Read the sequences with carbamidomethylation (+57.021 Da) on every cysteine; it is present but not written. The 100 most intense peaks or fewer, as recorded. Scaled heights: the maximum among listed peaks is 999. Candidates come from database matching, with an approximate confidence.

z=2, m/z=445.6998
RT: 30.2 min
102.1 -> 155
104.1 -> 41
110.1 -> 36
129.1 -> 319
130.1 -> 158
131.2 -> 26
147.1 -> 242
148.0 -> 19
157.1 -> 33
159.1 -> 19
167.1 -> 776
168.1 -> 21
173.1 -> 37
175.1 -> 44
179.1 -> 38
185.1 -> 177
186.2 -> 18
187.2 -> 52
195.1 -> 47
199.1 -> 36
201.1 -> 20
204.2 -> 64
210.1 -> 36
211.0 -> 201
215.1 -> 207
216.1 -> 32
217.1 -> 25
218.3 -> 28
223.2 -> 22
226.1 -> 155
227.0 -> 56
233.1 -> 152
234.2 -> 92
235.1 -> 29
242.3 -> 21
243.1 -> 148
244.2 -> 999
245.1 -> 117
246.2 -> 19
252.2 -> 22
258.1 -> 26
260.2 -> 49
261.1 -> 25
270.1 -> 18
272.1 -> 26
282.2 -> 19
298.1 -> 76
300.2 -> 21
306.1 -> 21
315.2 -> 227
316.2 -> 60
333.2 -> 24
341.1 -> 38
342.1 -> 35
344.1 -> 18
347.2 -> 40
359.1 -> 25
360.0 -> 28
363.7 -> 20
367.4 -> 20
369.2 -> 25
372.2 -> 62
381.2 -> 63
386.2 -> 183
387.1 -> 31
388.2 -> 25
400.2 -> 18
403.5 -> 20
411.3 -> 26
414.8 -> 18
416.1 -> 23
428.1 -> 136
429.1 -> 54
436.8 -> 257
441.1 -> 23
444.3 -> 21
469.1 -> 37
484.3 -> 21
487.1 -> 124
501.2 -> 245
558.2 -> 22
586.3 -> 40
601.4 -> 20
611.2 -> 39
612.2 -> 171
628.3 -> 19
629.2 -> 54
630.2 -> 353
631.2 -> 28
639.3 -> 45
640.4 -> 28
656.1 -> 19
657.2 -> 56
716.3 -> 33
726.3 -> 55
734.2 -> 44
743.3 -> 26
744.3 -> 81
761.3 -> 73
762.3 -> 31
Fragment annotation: 147.1 y1, 244.2 y2, 315.2 y3, 386.2 y4, 501.2 y5, 630.2 y6, 761.3 y7, 744.3 b7, 129.1 y1-18, 226.1 y2-18, 369.2 y4-17, 484.3 y5-17, 612.2 y6-18, 743.3 y7-18, 243.1 b2-18, 487.1 b4-18, 558.2 b5-18, 629.2 b6-18, 726.3 b7-18, 102.1 a1, 233.1 a2, 436.8 precursor-18^2+, 104.1 immonium M, 387.1 y4 13C, 631.2 y6 13C, 762.3 y7 13C
Match: EMEDAAPK
Probability: 99%
Close rivals: n/a
PTMs: none; Mass error: -0.1 ppm; Bonds covered: 7 of 7; Species: Salmonella phage; Precursor neutral mass: 889.385 Da

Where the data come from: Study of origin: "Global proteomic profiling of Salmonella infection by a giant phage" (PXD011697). Sample: Salmonella phage SPN3US. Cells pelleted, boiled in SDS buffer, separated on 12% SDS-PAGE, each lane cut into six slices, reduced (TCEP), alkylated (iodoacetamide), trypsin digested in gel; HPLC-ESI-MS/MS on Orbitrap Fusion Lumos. The sample: material: cells; medium: M9CA medium with glucose. For digestion, trypsin was used. The measurements were made on Orbitrap Fusion Lumos. Low-resolution MS/MS; allow 0.5 m/z on fragment masses.